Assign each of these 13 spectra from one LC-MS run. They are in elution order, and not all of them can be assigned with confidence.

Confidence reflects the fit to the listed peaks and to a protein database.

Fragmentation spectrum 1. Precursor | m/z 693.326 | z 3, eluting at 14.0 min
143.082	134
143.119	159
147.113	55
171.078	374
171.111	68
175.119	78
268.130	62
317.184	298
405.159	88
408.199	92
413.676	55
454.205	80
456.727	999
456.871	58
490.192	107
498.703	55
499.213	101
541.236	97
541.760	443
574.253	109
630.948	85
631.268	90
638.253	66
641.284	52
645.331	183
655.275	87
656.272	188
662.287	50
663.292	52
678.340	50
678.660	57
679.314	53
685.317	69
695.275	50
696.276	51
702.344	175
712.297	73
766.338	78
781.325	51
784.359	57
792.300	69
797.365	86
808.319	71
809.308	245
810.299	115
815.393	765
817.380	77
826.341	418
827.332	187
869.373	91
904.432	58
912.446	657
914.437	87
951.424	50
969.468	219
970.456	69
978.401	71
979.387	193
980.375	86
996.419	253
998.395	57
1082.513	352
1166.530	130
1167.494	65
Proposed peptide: GLP(ox)GP(ox)P(ox)GSNGNP(ox)GPP(ox)GPSGSP(ox)GK
How sure: 0.35
Explained peaks: 147.113 -> y_1, 317.184 -> y_3, 645.331 -> y_7, 702.344 -> y_8, 815.393 -> y_9, 408.199 -> y_9 2+, 912.446 -> y_10, 456.727 -> y_10 2+, 969.468 -> y_11, 1082.513 -> y_12, 541.760 -> y_12 2+, 171.111 -> b_2, 685.317 -> y_8-NH3, 143.119 -> a_2, 143.082 -> int(P(ox)G-CO), 171.078 -> int(P(ox)G), 268.130 -> int(P(ox)GP), 499.213 -> int(P(ox)GPSGS)

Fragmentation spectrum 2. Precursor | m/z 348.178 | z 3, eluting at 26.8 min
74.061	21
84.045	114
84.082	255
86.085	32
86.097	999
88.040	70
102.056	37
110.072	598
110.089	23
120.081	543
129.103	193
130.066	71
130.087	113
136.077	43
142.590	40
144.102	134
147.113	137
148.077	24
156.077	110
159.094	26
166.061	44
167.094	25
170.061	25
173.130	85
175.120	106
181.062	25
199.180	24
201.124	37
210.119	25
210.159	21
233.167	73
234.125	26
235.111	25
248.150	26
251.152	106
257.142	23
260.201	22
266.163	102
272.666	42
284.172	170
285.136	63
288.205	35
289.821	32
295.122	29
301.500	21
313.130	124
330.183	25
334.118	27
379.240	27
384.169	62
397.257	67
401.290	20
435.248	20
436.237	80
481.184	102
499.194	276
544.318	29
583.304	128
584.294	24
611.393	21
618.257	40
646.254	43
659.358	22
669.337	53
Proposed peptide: (fo)-FHADFIHK
How sure: 0.85
Explained peaks: 147.113 -> y_1, 74.061 -> y_1 2+, 284.172 -> y_2, 142.590 -> y_2 2+, 397.257 -> y_3, 544.318 -> y_4, 272.666 -> y_4 2+, 659.358 -> y_5, 330.183 -> y_5 2+, 289.821 -> y_7 3+, 313.130 -> b_2, 384.169 -> b_3, 499.194 -> b_4, 646.254 -> b_5, 129.103 -> y_1-H2O, 130.087 -> y_1-NH3, 266.163 -> y_2-H2O, 295.122 -> b_2-H2O, 481.184 -> b_4-H2O, 148.077 -> a_1, 285.136 -> a_2, 251.152 -> int(IH), 84.082 -> K-NH3 immonium, 86.097 -> L/I immonium, 88.040 -> D immonium, 110.072 -> H immonium, 120.081 -> F immonium

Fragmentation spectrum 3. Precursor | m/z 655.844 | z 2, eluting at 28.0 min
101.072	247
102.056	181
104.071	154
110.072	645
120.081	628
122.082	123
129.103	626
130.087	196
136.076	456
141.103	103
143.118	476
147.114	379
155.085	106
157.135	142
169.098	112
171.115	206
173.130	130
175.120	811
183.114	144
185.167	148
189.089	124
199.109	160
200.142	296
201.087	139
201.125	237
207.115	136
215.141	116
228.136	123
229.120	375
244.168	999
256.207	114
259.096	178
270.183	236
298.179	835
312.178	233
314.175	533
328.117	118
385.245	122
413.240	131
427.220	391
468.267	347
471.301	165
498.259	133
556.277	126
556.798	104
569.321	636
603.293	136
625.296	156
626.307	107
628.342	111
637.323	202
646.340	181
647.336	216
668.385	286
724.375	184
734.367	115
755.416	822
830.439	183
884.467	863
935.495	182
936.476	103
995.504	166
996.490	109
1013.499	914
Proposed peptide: (fo)-GIVEESVTGVHR
How sure: 0.85
Explained peaks: 175.120 -> y_1, 312.178 -> y_2, 468.267 -> y_4, 569.321 -> y_5, 668.385 -> y_6, 755.416 -> y_7, 884.467 -> y_8, 1013.499 -> y_9, 556.798 -> y_10 2+, 199.109 -> b_2, 298.179 -> b_3, 427.220 -> b_4, 995.504 -> y_9-H2O, 996.490 -> y_9-NH3, 498.259 -> y_9-H2O 2+, 171.115 -> a_2, 270.183 -> a_3, 647.336 -> precursor-NH3 2+, 173.130 -> int(VT-CO), 183.114 -> int(VT-H2O), 201.125 -> int(VT), 229.120 -> int(VE), 102.056 -> E immonium, 110.072 -> H immonium

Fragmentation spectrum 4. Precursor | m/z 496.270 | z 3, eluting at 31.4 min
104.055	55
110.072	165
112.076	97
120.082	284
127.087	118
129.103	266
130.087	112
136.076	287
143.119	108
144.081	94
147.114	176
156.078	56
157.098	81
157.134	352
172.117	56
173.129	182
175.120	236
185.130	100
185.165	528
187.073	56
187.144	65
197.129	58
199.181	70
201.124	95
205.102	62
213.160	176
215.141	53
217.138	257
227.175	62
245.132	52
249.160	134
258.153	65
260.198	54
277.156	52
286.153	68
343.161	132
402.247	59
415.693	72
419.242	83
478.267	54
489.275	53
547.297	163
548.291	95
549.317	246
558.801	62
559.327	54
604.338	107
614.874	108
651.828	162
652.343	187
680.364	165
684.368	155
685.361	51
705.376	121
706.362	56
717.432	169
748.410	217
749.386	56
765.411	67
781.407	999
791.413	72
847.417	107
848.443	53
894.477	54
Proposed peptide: ALGEK(fo)LYHGAPFR
How sure: 0.90
Explained peaks: 175.120 -> y_1, 419.242 -> y_3, 547.297 -> y_5, 684.368 -> y_6, 847.417 -> y_7, 558.801 -> y_9 2+, 651.828 -> y_11 2+, 185.130 -> b_2, 415.693 -> y_7-NH3 2+, 157.134 -> a_2, 343.161 -> int(GEK(fo)), 110.072 -> H immonium, 120.082 -> F immonium, 136.076 -> Y immonium

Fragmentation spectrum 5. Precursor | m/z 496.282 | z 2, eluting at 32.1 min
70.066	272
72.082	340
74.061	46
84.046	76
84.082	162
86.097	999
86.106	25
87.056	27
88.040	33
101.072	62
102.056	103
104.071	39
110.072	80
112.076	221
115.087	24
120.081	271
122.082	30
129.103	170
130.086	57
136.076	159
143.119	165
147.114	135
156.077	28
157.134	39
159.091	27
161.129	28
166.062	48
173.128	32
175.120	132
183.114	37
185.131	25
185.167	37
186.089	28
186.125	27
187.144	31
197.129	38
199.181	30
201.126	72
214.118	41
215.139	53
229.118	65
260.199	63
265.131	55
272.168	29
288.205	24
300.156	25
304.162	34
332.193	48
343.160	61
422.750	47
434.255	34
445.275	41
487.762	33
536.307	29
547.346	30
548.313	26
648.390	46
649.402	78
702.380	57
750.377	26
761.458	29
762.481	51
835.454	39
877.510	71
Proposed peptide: K(fo)GEIFELK
How sure: 0.70
Explained peaks: 147.114 -> y_1, 260.199 -> y_2, 536.307 -> y_4, 649.402 -> y_5, 835.454 -> y_7, 214.118 -> b_2, 343.160 -> b_3, 130.086 -> y_1-NH3, 129.103 -> a_1, 186.125 -> a_2, 487.762 -> precursor-NH3 2+, 300.156 -> int(GEI), 84.046 -> E-H2O immonium, 84.082 -> K-NH3 immonium, 86.097 -> L/I immonium, 102.056 -> E immonium, 120.081 -> F immonium

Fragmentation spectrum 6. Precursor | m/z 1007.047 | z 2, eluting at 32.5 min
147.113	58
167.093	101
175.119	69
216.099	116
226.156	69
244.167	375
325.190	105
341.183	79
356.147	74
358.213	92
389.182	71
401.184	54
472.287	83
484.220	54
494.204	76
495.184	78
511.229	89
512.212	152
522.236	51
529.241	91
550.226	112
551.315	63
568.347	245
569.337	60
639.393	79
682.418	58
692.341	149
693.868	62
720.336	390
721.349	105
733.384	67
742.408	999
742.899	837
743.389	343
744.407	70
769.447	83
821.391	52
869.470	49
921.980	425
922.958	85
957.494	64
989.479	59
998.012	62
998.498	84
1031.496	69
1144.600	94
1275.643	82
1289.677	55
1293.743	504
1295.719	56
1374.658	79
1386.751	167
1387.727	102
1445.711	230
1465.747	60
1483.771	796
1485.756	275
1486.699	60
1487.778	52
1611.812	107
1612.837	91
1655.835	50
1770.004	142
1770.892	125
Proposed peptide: VAPEEH(cam)PTLLTEAPLNPK
How sure: 0.65
Explained peaks: 147.113 -> y_1, 244.167 -> y_2, 358.213 -> y_3, 568.347 -> y_5, 639.393 -> y_6, 869.470 -> y_8, 1293.743 -> y_12, 744.407 -> y_13 2+, 921.980 -> y_16 2+, 957.494 -> y_17 2+, 720.336 -> b_6, 1031.496 -> b_9, 1144.600 -> b_10, 1445.711 -> b_13, 1655.835 -> b_15, 226.156 -> y_2-H2O, 341.183 -> y_3-NH3, 551.315 -> y_5-NH3, 692.341 -> a_6, 998.012 -> precursor-H2O 2+, 356.147 -> int(PEE), 550.226 -> int(PEEH(cam))

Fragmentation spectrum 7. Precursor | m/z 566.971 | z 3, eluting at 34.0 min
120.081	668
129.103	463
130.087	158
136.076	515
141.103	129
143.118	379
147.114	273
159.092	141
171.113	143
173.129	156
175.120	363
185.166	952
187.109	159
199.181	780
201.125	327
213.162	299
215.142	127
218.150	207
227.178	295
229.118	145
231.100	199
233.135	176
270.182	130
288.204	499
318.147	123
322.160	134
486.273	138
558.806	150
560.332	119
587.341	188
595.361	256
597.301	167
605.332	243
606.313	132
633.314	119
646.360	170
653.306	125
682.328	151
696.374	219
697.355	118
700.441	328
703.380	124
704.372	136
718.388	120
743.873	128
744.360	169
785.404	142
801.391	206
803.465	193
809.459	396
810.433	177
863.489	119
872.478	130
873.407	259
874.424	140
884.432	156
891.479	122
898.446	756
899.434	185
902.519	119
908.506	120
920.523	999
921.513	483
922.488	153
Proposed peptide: VLSEH(cam)GFGPITTDIR
How sure: 0.30
Also possible: VLSE(cam)HGFGPITTDIR (prob. 0.05)
The peaks do not settle the modification site.
Explained peaks for the leading candidate: 175.120 -> y_1, 288.204 -> y_2, 605.332 -> y_5, 872.478 -> y_8, 743.873 -> y_13 2+, 213.162 -> b_2, 884.432 -> b_8, 486.273 -> y_4-H2O, 697.355 -> b_13-H2O 2+, 185.166 -> a_2, 120.081 -> F immonium

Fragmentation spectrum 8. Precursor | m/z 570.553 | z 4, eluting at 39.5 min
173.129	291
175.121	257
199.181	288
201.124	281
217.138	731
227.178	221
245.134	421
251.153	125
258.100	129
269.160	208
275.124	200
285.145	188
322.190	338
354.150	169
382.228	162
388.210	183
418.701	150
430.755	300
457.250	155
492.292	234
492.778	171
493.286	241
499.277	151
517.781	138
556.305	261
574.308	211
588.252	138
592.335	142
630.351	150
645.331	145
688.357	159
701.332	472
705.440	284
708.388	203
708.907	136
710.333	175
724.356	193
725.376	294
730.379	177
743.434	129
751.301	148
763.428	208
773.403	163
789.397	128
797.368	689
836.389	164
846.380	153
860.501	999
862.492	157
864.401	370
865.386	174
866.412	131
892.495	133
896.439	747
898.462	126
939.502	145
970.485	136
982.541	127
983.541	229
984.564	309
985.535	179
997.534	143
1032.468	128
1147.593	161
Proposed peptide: LSFHTDYPALHHPPGVQLLH
How sure: 0.90
Explained peaks: 269.160 -> y_2, 382.228 -> y_7 2+, 860.501 -> y_8, 430.755 -> y_8 2+, 499.277 -> y_9 2+, 708.388 -> y_13 2+, 201.124 -> b_2, 701.332 -> b_6, 864.401 -> b_7, 1032.468 -> b_9, 710.333 -> b_12 2+, 251.153 -> y_2-H2O, 492.292 -> y_4-H2O, 493.286 -> y_4-NH3, 592.335 -> y_5-NH3, 846.380 -> b_7-H2O, 173.129 -> a_2, 322.190 -> int(ALH), 388.210 -> int(LHH), 556.305 -> int(PALHH)

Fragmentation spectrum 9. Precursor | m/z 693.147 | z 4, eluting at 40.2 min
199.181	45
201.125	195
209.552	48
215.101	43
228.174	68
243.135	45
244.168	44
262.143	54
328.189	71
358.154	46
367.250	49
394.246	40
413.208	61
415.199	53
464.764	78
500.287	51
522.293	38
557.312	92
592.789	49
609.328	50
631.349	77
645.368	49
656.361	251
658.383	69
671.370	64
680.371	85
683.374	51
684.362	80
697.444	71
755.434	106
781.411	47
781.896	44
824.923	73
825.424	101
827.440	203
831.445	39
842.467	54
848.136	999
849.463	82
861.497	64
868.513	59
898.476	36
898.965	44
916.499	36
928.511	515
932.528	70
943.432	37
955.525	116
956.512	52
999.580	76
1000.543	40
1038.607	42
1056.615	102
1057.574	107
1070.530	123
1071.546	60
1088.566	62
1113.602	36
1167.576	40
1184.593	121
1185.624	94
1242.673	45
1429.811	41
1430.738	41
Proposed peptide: unassigned

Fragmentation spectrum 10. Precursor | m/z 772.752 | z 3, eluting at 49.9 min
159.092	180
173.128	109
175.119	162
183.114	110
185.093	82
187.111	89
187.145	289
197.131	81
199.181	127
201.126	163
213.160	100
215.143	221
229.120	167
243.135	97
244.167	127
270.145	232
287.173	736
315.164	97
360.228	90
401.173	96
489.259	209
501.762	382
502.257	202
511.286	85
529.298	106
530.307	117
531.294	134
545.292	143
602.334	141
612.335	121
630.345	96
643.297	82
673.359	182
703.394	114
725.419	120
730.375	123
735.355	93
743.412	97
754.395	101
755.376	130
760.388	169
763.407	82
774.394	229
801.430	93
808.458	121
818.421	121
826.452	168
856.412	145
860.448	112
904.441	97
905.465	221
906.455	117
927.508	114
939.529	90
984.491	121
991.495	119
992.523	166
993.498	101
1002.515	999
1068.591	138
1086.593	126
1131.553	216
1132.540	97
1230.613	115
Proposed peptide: TLTGK(fo)TITLEVEPSDTIENVK
How sure: 0.65
Also possible: (fo)-TLTGKTITLEVEPSDTIENVK (prob. 0.25)
The peaks do not settle the modification site.
Explained peaks for the leading candidate: 360.228 -> y_3, 489.259 -> y_4, 703.394 -> y_6, 818.421 -> y_7, 905.465 -> y_8, 1002.515 -> y_9, 501.762 -> y_9 2+, 1131.553 -> y_10, 1230.613 -> y_11, 215.143 -> b_2, 529.298 -> b_5, 630.345 -> b_6, 1086.593 -> b_10, 984.491 -> y_9-H2O, 992.523 -> y_18-NH3 2+, 197.131 -> b_2-H2O, 511.286 -> b_5-H2O, 612.335 -> b_6-H2O, 725.419 -> b_7-H2O, 826.452 -> b_8-H2O, 1068.591 -> b_10-H2O, 187.145 -> a_2, 185.093 -> int(PS), 201.126 -> int(EV-CO), 229.120 -> int(EV), 243.135 -> int(LE), 315.164 -> int(TGK(fo)), 643.297 -> int(PSDTIE)

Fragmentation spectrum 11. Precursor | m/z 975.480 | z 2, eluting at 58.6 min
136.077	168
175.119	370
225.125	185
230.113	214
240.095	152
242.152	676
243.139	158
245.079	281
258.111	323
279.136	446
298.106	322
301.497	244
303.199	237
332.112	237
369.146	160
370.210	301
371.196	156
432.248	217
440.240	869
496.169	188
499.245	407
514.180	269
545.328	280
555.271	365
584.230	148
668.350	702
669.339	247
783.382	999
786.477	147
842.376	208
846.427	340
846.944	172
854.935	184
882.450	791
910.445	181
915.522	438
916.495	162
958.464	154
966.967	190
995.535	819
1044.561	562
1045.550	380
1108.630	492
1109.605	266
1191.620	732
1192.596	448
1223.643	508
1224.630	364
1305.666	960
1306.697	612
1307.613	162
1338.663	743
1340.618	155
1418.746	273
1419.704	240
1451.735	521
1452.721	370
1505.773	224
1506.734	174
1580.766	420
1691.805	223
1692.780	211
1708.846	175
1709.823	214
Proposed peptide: EADESLNFEEQILEAAK(me)
How sure: 0.70
Also possible: EADESLNFEEQILE(me)AAK (prob. 0.10)
The peaks do not settle the modification site.
Explained peaks for the leading candidate: 303.199 -> y_3, 432.248 -> y_4, 545.328 -> y_5, 786.477 -> y_7, 915.522 -> y_8, 1044.561 -> y_9, 1191.620 -> y_10, 1305.666 -> y_11, 1418.746 -> y_12, 1505.773 -> y_13, 298.106 -> b_3-H2O, 514.180 -> b_5-H2O, 966.967 -> precursor-NH3 2+

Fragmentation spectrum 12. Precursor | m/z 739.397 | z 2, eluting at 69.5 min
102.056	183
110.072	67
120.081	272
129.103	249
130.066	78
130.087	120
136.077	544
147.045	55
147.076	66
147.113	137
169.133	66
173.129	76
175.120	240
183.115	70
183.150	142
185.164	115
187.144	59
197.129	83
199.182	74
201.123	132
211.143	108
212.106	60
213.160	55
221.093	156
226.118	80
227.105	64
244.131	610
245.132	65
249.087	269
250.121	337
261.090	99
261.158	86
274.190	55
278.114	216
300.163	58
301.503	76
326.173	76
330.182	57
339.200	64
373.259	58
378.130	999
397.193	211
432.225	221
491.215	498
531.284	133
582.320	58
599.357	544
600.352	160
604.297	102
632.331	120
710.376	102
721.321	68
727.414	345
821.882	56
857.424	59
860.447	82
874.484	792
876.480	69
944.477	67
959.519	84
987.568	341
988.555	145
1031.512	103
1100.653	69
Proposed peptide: (fo)-GYELLFQPEVVR
How sure: 0.85
Explained peaks: 175.120 -> y_1, 274.190 -> y_2, 373.259 -> y_3, 599.357 -> y_5, 727.414 -> y_6, 874.484 -> y_7, 987.568 -> y_8, 1100.653 -> y_9, 249.087 -> b_2, 378.130 -> b_3, 491.215 -> b_4, 604.297 -> b_5, 582.320 -> y_5-NH3, 710.376 -> y_6-NH3, 221.093 -> a_2, 226.118 -> int(QP), 227.105 -> int(PE), 326.173 -> int(PEV), 102.056 -> E immonium, 120.081 -> F immonium, 136.077 -> Y immonium

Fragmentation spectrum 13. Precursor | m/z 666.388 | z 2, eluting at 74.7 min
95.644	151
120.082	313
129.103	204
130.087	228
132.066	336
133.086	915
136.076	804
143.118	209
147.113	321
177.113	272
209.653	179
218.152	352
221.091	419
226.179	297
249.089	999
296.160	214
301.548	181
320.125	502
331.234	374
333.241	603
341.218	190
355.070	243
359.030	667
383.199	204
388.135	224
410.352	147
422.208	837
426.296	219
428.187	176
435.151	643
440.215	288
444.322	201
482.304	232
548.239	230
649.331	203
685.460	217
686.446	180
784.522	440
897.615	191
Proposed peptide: (fo)-GYADIVQLLLAK
How sure: 0.90
Explained peaks: 147.113 -> y_1, 218.152 -> y_2, 331.234 -> y_3, 444.322 -> y_4, 685.460 -> y_6, 784.522 -> y_7, 897.615 -> y_8, 249.089 -> b_2, 320.125 -> b_3, 435.151 -> b_4, 548.239 -> b_5, 129.103 -> y_1-H2O, 130.087 -> y_1-NH3, 221.091 -> a_2, 341.218 -> int(IVQ), 136.076 -> Y immonium

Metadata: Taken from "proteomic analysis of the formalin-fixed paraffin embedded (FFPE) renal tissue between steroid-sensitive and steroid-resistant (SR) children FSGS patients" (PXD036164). In terms of species, the sample is from Homo sapiens. Experimental condition: material: kidney biopsy, formalin-fixed paraffin-embedded; clinical group: focal segmental glomerulosclerosis (children). Proteins were subjected to digestion with trypsin. Recorded with HCD fragmentation (instrument: Q Exactive HF).